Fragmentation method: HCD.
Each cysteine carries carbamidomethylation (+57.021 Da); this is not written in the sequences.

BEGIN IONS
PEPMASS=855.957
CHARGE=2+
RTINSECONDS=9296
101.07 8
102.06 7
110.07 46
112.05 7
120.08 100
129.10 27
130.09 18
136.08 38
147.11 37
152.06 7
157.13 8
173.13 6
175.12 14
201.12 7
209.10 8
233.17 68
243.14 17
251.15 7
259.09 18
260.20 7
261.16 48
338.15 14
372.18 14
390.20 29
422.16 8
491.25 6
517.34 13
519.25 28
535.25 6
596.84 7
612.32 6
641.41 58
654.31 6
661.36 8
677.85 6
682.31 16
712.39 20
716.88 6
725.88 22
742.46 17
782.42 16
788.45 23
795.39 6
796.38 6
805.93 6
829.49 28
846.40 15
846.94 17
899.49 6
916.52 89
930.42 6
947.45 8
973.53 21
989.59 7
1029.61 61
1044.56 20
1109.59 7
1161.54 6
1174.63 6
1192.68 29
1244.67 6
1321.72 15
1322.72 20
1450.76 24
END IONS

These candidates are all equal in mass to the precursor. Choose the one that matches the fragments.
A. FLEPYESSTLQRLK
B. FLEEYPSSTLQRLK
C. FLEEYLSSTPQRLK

Choice C, FLEEYLSSTPQRLK. Totals of matched b and y ions: 9 for A, 14 for B and 19 for C.

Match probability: 99%
Labelled peaks:
101.07: imm(Q)
102.06: imm(E)
120.08: imm(F)
129.10: y1-H2O
130.09: y1-NH3
136.08: imm(Y)
147.11: y1
173.13: int LS-CO
201.12: int LS
233.17: a2
243.14: int LE
259.09: int EE
260.20: y2
261.16: b2
372.18: int LEE
390.20: b3
422.16: int EEY
491.25: a4
519.25: b4
535.25: int LEEY
596.84: y10++
641.41: y5
654.31: a5
661.36: y11++
682.31: b5
716.88: y12-H2O++
725.88: y12++
742.46: y6
782.42: y13++
795.39: b6
829.49: y7
846.94: parent-H2O++
899.49: y8-NH3
916.52: y8
1029.61: y9
1192.68: y10
1321.72: y11
1322.72: y11 iso1
1450.76: y12